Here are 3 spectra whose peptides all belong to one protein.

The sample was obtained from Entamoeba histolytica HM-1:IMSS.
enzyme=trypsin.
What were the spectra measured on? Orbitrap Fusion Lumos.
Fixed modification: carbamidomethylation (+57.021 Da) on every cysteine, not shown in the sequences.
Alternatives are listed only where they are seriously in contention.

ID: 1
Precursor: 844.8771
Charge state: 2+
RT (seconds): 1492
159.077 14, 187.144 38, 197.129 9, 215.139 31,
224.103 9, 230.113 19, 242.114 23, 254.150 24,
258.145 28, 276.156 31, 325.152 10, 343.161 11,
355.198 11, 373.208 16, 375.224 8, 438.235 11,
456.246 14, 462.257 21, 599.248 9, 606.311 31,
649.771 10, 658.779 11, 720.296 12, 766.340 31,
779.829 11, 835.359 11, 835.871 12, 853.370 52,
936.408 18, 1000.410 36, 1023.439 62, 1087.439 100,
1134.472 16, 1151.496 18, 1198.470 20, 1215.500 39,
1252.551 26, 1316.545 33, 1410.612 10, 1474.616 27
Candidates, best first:
* LTGTTQSM(+15.99)SCGSSVEK, probability 0.99
What each peak is: 1087.439 is y10; 1023.439 is y10-CH4SO; 853.370 is y8; 1215.500 is y11; 187.144 is a2; 1000.410 is y9; 1316.545 is y12; 276.156 is y2; 215.139 is b2; 766.340 is y7; 606.311 is y6; 258.145 is y2-H2O; 1474.616 is y14; 1252.551 is y12-CH4SO; 254.150 is b3-H2O; 462.257 is y4; 1198.470 is y11-NH3; 230.113 is int TQ; 936.408 is y9-CH4SO; 1151.496 is y11-CH4SO; 373.208 is b4; 456.246 is b5-H2O; 159.077 is int TG; 835.871 is parent-H2O^2+; 835.359 is y8-H2O; 658.779 is y12^2+; 779.829 is y15-NH3^2+; 355.198 is b4-H2O; 649.771 is y12-H2O^2+; 1410.612 is y14-CH4SO; 197.129 is b2-H2O; 599.248 is y11-H2O^2+; 375.224 is y3

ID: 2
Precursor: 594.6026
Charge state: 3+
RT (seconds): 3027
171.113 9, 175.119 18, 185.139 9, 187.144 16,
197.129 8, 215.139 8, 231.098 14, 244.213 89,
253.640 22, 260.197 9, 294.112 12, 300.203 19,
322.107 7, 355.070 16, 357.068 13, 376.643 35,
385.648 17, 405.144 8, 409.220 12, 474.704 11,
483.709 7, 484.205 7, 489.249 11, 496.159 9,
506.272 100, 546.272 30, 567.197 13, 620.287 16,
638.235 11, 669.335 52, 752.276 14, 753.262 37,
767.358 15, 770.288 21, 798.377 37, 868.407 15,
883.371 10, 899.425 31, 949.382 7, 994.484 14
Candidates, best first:
* QCSHAADITEYPSFR, probability 0.99
What each peak is: 506.272 is y4; 669.335 is y5; 798.377 is y6; 753.262 is b7-NH3; 376.643 is b7-H2O^2+; 899.425 is y7; 253.640 is y4^2+; 770.288 is b7; 175.119 is y1; 385.648 is b7^2+; 187.144 is int IT-CO; 231.098 is int TE; 752.276 is b7-H2O; 567.197 is b5-NH3; 409.220 is y3; 638.235 is b6-NH3; 489.249 is y4-NH3; 883.371 is b8; 496.159 is b4-NH3; 215.139 is int IT; 197.129 is int IT-H2O; 484.205 is b9-NH3^2+; 483.709 is b9-H2O^2+

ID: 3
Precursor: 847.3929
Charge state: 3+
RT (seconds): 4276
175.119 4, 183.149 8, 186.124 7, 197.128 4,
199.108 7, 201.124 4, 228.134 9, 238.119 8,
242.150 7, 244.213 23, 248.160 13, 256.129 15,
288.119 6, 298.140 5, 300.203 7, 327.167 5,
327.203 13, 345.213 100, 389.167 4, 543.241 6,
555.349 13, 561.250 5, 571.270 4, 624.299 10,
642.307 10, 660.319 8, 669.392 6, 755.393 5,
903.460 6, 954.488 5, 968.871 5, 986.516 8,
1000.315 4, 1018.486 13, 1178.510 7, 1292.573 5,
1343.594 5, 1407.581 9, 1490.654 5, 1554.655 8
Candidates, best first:
* ATTADTVINVFDNCDSM(+15.99)NPIPTK, probability 0.99
What each peak is: 345.213 is y3; 256.129 is b3-H2O; 248.160 is y2; 555.349 is y5; 327.203 is y3-H2O; 1018.486 is y9; 642.307 is b7-H2O; 1407.581 is y12; 228.134 is int IN; 660.319 is b7; 986.516 is b10; 1554.655 is y13; 199.108 is int PT; 1178.510 is y10; 903.460 is y8; 543.241 is b6-H2O; 288.119 is int TAD; 669.392 is y6; 327.167 is b4-H2O; 1490.654 is y13-CH4SO; 954.488 is y9-CH4SO; 561.250 is b6; 1343.594 is y12-CH4SO; 755.393 is b8-H2O; 201.124 is int TV; 389.167 is int TTAD

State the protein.
Uncharacterized protein (EHI_012340, C4LTM7).

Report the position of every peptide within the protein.
QCSHAADITEYPSFR (153-167), ATTADTVINVFDNCDSMNPIPTK (203-225), LTGTTQSMSCGSSVEK (294-309).

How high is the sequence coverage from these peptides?
The peptides cover 54 of the 883 residues, i.e. 6%.